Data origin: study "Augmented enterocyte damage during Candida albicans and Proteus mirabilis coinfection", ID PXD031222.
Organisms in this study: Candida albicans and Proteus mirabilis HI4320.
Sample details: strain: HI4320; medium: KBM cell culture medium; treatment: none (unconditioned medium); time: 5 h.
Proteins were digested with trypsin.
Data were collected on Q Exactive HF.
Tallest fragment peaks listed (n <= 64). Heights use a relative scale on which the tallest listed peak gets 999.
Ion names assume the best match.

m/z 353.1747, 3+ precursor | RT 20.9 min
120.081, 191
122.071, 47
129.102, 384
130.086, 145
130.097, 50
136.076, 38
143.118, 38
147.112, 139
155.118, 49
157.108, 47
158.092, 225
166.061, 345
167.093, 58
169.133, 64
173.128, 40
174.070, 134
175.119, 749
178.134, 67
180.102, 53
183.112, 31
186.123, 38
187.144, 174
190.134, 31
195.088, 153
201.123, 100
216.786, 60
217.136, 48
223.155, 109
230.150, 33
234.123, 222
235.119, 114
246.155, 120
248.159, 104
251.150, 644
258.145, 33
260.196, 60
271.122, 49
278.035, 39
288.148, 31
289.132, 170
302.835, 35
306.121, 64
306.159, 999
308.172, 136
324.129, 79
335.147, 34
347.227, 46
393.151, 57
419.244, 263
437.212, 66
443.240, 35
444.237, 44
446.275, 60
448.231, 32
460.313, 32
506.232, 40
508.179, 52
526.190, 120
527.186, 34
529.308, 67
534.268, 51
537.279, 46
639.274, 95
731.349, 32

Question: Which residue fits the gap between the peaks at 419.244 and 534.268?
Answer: Taking the difference yields 115.024, in agreement with aspartate (D), residue mass 115.027.

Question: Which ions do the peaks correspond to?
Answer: 175.12 is y1 +R | 306.16 is y2 +M | 419.24 is y3 +I | 534.27 is y4 +D | 251.15 is b2 +IH | 308.17 is b3 +G | 437.21 is b4 +E | 639.27 is b6 +SD | 157.11 is y1-H2O | 158.09 is y1-NH3 | 288.15 is y2-H2O | 289.13 is y2-NH3 | 506.23 is b5-H2O | 223.16 is a2 | 167.09 is int. HG-CO | 195.09 is int. HG | 306.12 is int. HGE-H2O | 324.13 is int. HGE

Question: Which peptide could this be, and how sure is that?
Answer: IHGESDIMR (99%)

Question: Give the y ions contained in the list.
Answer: y1, y2, y3 and y4.